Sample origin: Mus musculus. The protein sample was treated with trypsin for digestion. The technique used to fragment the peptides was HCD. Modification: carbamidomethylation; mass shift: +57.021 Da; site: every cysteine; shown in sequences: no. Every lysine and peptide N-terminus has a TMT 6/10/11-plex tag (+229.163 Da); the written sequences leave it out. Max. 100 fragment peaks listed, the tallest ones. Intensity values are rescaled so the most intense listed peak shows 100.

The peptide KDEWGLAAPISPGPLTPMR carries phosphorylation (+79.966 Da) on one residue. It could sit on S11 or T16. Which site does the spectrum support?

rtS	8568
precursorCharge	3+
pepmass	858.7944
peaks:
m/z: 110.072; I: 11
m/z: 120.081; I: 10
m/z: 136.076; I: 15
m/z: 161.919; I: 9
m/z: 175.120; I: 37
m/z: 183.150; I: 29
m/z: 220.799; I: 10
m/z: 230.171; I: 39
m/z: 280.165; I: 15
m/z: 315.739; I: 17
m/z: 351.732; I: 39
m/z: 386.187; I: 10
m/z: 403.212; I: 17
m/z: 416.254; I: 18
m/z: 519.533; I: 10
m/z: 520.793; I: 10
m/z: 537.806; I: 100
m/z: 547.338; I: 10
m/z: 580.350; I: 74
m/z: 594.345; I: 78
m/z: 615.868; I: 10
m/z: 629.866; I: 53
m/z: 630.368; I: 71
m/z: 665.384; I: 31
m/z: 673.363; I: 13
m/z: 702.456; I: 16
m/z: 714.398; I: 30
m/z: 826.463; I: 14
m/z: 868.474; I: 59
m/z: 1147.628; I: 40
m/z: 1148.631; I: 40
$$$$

S11, not T16, is consistent with y6 at 714.398 and y8 at 868.474. The modification is located at S11, i.e. KDEWGLAAPIS(ph)PGPLTPMR.

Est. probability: 99%
Peak labels: 175.120 = y1 +R, 403.212 = y3 +PM, 714.398 = y6 +PLT, 868.474 = y8 +PG, 702.456 = b2 +KD, 351.732 = b2++, 416.254 = b3++ +E, 537.806 = b5++ +WG, 594.345 = b6++ +L, 629.866 = b7++ +A, 665.384 = b8++ +A, 386.187 = y3-NH3, 1147.628 = y11-H3PO4, 230.171 = intact tag, 630.368 = b7++ M+1, 1148.631 = y11-H3PO4 M+1